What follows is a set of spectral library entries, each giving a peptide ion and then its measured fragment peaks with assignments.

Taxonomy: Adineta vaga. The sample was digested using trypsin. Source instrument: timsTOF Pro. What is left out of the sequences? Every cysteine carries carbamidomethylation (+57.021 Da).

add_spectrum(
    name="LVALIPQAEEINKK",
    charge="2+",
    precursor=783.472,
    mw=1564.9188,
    ms2={
    213.159: (13, "b2"),
    284.186: 60,
    284.197: (225, "b3"),
    298.214: (53, "internal ALI"),
    352.262: 27,
    369.286: (126, "a4"),
    383.303: 18,
    389.253: (21, "y3"),
    397.282: (327, "b4"),
    411.296: 79,
    426.194: 19,
    439.331: 16,
    465.347: 18,
    482.370: (70, "a5"),
    502.337: (53, "y4"),
    509.306: 12,
    510.365: (136, "b5"),
    555.242: (70, "internal PQAEE"),
    631.377: (25, "y5"),
    641.876: (14, "y11²⁺"),
    668.328: (43, "internal PQAEEI"),
    760.419: (44, "y6"),
    764.353: 11,
    785.380: 12,
    831.459: (92, "y7"),
    910.466: 72,
    928.473: 16,
    959.536: 27,
    960.510: 11,
    1023.527: 11,
    1039.545: (22, "y9-NH3"),
    1040.549: (23, "y9-NH3+i"),
    1056.562: 220,
    1056.568: (1000, "y9"),
    1169.652: (185, "y10"),
    1171.628: 11,
    1282.740: (11, "y11"),
    1353.773: (31, "y12"),
    1353.782: 33,
    1354.779: (34, "y12+i"),
    1452.843: (20, "y13"),
    1565.935: (157, "parent")
}
)
Confidence: 99%

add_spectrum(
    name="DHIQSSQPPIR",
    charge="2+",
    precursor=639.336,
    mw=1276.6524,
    ms2={
    225.098: (21, "a2"),
    236.067: 23,
    236.087: 12,
    253.094: (155, "b2"),
    308.670: 12,
    338.182: (15, "a3"),
    348.167: (25, "b3-H2O"),
    366.178: (139, "b3"),
    382.152: 11,
    385.258: (21, "y3"),
    400.163: 43,
    407.200: 11,
    465.284: (22, "y4-NH3"),
    466.247: 12,
    477.230: 16,
    482.311: (115, "y4"),
    494.239: (36, "b4"),
    501.236: 12,
    504.240: 13,
    510.246: 16,
    514.204: 76,
    517.714: 12,
    536.266: 11,
    552.318: 10,
    566.223: 16,
    570.328: 39,
    581.270: (43, "b5"),
    581.801: 12,
    610.368: (52, "y5"),
    630.328: (57, "parent-H2O²⁺"),
    630.799: 21,
    630.828: (99, "parent-NH3²⁺"),
    631.308: 51,
    662.307: 13,
    667.311: 11,
    667.381: 39,
    668.294: (18, "b6"),
    697.401: (88, "y6"),
    764.430: 123,
    778.349: (31, "b7-H2O"),
    784.394: 14,
    784.432: (235, "y7"),
    796.356: (71, "b7"),
    805.431: 19,
    847.393: 16,
    861.451: 13,
    877.467: 22,
    894.483: (17, "y8-H2O"),
    895.460: (54, "y8-NH3"),
    912.458: 24,
    912.491: (377, "y8"),
    920.430: 10,
    934.430: 19,
    1003.516: 12,
    1005.464: 27,
    1025.531: 29,
    1025.575: (246, "y9"),
    1076.505: 29,
    1162.638: (124, "y10"),
    1241.627: 33,
    1263.540: 19,
    1277.663: (1000, "parent"),
    1278.555: 32,
    1913.546: 17
}
)
Confidence: 99%

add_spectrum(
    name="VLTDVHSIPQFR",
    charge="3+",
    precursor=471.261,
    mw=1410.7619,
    ms2={
    310.684: 23,
    317.154: 42,
    330.166: (22, "internal LTD"),
    338.190: 60,
    352.167: 25,
    353.173: 26,
    401.241: 45,
    407.208: 32,
    425.216: 62,
    433.737: (83, "y7-H2O²⁺"),
    436.203: 28,
    437.254: (22, "internal VHSI"),
    439.191: 23,
    440.665: 26,
    450.248: (40, "y3"),
    450.716: 31,
    451.245: 24,
    453.207: (67, "internal TDVH"),
    460.199: 23,
    465.926: 23,
    466.210: 23,
    488.293: 41,
    505.192: 25,
    512.247: 78,
    514.246: 22,
    522.230: 27,
    530.277: (74, "y4-NH3"),
    530.294: 46,
    534.267: 24,
    540.249: 82,
    540.788: (33, "y9-H2O²⁺"),
    541.277: (30, "y9-NH3²⁺"),
    545.317: 23,
    547.299: (748, "y4"),
    548.248: 23,
    549.792: (101, "y9²⁺"),
    566.301: 91,
    583.293: 28,
    591.307: (104, "y10-H2O²⁺"),
    596.792: 28,
    601.333: 30,
    605.307: 38,
    633.276: 23,
    635.323: 138,
    647.851: (130, "y11-H2O²⁺"),
    653.331: 78,
    656.857: (330, "y11²⁺"),
    660.379: (303, "y5"),
    698.802: 30,
    703.437: 22,
    724.259: 27,
    729.403: (47, "y6-H2O"),
    747.416: (990, "y6"),
    757.400: 35,
    834.315: 27,
    866.471: (22, "y7-H2O"),
    884.477: (847, "y7"),
    885.460: 52,
    983.525: 23,
    983.551: (252, "y8"),
    1075.585: 93,
    1098.570: (25, "y9"),
    1199.619: (1000, "y10"),
    1313.708: 388
}
)
Confidence: 99%